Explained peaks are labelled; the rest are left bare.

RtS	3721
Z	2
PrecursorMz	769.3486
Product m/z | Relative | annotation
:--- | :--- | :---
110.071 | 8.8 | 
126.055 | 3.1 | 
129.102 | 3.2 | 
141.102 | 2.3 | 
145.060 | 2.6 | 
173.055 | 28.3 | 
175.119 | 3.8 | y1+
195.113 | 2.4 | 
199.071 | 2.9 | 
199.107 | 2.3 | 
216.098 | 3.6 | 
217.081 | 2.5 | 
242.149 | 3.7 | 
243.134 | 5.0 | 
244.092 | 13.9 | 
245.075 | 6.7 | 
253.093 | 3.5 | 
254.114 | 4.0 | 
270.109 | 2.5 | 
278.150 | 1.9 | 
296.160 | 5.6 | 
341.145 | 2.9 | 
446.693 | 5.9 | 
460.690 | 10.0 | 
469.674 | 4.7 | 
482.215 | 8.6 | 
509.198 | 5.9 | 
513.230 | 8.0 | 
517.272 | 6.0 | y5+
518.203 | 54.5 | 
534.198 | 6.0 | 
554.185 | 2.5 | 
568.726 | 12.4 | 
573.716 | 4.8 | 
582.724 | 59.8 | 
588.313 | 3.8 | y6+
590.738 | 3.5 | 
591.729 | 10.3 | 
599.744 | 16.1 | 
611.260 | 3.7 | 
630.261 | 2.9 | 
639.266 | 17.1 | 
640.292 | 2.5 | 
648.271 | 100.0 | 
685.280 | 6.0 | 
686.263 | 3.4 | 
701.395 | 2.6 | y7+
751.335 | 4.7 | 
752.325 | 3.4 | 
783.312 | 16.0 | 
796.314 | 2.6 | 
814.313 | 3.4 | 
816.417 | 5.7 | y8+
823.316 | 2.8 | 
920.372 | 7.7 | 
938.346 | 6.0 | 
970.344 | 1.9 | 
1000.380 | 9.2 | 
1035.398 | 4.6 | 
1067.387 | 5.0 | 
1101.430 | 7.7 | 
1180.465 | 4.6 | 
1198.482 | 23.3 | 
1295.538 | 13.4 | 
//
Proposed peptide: M[Oxidation]AEM[Oxidation]NIDIAPSASR [90%]
Modified residues: oxidation on M1 and oxidation on M4
Chemical formula: C61H104N18O24S2
Theoretical neutral mass: 1536.6912 Da
Precursor error: -5.6 ppm
Intensity explained: 4%
Backbone bonds with an ion: 5 of 13
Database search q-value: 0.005
Observed mass: 1536.683 Da
Stretches of unproven order: M1-I6, P10-S13

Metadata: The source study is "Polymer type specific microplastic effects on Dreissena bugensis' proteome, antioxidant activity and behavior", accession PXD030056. The biological source of the sample is Dreissena rostriformis bugensis. Sample conditions: material: digestive gland. Digestion was done with trypsin. The instrument was Q Exactive HF-X.